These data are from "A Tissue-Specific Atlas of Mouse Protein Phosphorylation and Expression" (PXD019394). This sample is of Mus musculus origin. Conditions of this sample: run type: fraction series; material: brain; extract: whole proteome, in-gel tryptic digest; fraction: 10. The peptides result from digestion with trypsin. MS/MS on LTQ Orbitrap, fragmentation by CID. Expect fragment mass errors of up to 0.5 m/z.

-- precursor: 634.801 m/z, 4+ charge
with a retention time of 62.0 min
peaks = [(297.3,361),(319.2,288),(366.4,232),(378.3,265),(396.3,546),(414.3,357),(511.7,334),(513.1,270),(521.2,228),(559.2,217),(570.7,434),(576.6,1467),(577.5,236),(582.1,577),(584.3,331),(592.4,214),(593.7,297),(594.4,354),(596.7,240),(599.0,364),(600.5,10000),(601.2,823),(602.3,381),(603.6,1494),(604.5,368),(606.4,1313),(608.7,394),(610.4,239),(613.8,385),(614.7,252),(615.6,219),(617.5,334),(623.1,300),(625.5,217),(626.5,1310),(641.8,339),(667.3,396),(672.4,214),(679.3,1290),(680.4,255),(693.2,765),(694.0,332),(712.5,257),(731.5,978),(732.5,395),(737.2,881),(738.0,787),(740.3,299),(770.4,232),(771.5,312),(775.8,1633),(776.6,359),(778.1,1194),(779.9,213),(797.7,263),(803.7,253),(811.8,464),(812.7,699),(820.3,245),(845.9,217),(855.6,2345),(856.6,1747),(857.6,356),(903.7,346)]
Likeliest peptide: DPDC(pam)LLVATDRDPWHPLSDGSR
Match probability: 80%
Fragment assignments:
855.6 y15 2+
603.6 y16 3+
576.6 y10 2+
679.3 y18 3+
731.5 y7
737.2 y19 3+
732.5 y7 13C
319.2 y3
521.2 y5